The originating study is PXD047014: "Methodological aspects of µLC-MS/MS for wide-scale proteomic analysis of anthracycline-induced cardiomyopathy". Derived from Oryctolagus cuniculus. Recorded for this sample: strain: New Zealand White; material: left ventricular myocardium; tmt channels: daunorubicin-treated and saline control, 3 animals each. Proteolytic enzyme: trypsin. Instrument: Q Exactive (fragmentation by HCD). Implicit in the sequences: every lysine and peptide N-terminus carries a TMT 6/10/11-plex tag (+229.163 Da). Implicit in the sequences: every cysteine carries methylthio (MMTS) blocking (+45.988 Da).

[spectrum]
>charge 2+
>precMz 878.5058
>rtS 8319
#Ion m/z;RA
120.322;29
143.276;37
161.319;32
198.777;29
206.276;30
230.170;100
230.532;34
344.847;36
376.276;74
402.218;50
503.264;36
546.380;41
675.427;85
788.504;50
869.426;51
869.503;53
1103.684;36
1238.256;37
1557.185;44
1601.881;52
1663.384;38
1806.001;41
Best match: GDTHTQVLEGLK
P(correct): 0.99
Modifications: only the fixed ones
Chemical formula: C71[13C]8H132N18[15N]2O24
Mass error: +2.2 ppm
Bond coverage: 7 of 11
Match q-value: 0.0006
Observed mass: 1754.997 Da
Order not shown by the fragments: G1-D2, H4-Q6, G10-L11
Peaks accounted for: 230.170 = cleaved tag, 675.427 = y4, 376.276 = y1, 869.503 = parent-H2O(2+), 869.426 = b6, 402.218 = b2, 788.504 = y5, 546.380 = y3, 503.264 = b3